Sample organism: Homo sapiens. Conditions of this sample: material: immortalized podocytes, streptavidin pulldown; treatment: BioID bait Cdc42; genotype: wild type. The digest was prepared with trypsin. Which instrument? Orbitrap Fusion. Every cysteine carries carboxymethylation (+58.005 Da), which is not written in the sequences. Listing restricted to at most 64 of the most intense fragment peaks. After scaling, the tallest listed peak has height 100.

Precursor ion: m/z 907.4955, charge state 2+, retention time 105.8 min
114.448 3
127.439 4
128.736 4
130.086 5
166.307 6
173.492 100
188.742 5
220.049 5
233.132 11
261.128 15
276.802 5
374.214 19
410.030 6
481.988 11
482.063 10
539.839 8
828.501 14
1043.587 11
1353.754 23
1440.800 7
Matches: {"M(ox)LLSPGGVSQPLTASLAR": 0.90}
Modified residues: oxidation on M1 | Molecular formula: C78H136N22O25S | Calculated monoisotopic mass: 1812.9768 Da | Matched intensity: 37% | Cleavages seen: 5 of 17 | Source protein: Coiled-coil domain-containing protein 137 (CCDC137, Q6PK04) | Observed mass: 1812.976 Da
Fragment annotation:
233.132,a(2)
261.128,b(2)
374.214,b(3)
828.501,y(8)
1043.587,y(10)
1353.754,y(14)
1440.800,y(15)